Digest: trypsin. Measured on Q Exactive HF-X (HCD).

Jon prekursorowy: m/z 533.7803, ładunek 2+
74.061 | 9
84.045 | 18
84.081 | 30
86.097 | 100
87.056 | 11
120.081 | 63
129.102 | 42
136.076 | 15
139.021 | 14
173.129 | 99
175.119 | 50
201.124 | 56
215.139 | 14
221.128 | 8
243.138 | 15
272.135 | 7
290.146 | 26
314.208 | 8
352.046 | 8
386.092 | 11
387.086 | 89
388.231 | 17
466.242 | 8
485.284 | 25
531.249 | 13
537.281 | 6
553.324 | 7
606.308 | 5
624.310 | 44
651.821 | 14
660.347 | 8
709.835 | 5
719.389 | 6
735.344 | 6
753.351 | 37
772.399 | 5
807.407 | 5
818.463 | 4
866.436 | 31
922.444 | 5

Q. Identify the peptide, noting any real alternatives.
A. SLLESAYQR
Match confidence: 0.99

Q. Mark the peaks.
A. E-H2O immonium 84.045; L/I immonium 86.097; Y immonium 136.076; a2+ 173.129; y1+ 175.119; b2+ 201.124; b3+ 314.208; y3+ 466.242; y4+ 537.281; y5+ 624.310; y6-H2O+ 735.344; y6+ 753.351; y7+ 866.436

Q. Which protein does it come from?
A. Paired amphipathic helix protein Sin3a (Sin3a, Q60520), residues 1045 to 1053.

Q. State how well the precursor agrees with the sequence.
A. By calculation the m/z is 533.7800, which means an error of +0.5 ppm.

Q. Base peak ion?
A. Ion: L/I immonium. m/z: 86.097. Corresponds to the immonium ion of leucine or isoleucine.